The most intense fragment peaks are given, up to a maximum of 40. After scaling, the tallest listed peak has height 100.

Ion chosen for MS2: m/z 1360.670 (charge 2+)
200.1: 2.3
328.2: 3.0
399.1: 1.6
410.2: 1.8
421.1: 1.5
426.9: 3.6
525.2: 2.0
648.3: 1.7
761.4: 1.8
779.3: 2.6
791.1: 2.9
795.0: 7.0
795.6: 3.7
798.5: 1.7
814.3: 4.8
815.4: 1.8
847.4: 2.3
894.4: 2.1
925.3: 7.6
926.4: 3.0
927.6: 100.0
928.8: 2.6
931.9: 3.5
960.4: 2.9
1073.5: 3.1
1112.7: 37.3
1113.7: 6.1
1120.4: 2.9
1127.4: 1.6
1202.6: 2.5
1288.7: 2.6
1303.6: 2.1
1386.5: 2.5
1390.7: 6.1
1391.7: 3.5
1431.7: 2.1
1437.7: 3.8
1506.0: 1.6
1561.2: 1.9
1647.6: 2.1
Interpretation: AQQVWYAIIESQTETGTPYMLYK (probable)
Modified residues: none
Molecular formula: C125H186N28O38S
Explained intensity: 9%
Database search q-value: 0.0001
Order not shown by the fragments: A1-Q2, V4-A7, I9-S11, T13-T17, P18-K23
Peak assignments: 814.3 is y6 | 328.2 is b3 | 960.4 is b8 | 200.1 is b2 | 847.4 is b7 | 1431.7 is y12 | 1303.6 is y11 | 410.2 is b4-NH3 | 815.4 is y6 isotope

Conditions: The sample derives from Xenopus laevis. The protease here was trypsin. Instrument used: Orbitrap Fusion. Fragmentation used: HCD. Fragments were measured at unit resolution, so match them within 0.5 m/z.